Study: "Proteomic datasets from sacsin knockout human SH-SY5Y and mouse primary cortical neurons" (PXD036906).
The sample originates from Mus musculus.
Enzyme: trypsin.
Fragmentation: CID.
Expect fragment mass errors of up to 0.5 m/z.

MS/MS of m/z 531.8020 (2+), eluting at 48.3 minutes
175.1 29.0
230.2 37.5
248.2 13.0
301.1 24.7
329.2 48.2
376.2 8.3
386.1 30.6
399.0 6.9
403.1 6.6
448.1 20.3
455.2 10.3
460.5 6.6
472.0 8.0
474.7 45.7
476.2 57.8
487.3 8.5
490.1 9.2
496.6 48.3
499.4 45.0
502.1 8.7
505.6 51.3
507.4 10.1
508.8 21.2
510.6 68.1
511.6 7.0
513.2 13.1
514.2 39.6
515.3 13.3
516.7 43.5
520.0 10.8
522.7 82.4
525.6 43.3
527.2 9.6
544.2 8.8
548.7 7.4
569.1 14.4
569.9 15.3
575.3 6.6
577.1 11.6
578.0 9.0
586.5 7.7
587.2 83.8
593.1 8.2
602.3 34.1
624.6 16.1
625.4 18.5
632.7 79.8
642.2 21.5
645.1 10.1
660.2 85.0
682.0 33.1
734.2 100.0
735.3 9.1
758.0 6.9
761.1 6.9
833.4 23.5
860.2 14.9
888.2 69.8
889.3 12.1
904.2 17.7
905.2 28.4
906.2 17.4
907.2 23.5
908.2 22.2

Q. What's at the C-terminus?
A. R, arginine.

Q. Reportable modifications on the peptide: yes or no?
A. Yes, as follows: a TMT 6/10/11-plex tag on the N-terminus.

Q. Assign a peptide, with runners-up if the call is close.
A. [+229.1629]-VFPSPMR
Probability correct: 90%
Could also be: -

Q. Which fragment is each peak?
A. 175.1 y1, 301.1 a1, 329.2 b1, 403.1 y3, 448.1 a2, 476.2 b2, 490.1 y4, 522.7 p-H2O++, 569.1 y5-H2O, 587.2 y5, 642.2 b4-H2O, 660.2 b4, 734.2 y6, 735.3 y6 M+1, 888.2 b6, 889.3 b6 M+1

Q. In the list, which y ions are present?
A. y1, y3, y4, y5 and y6.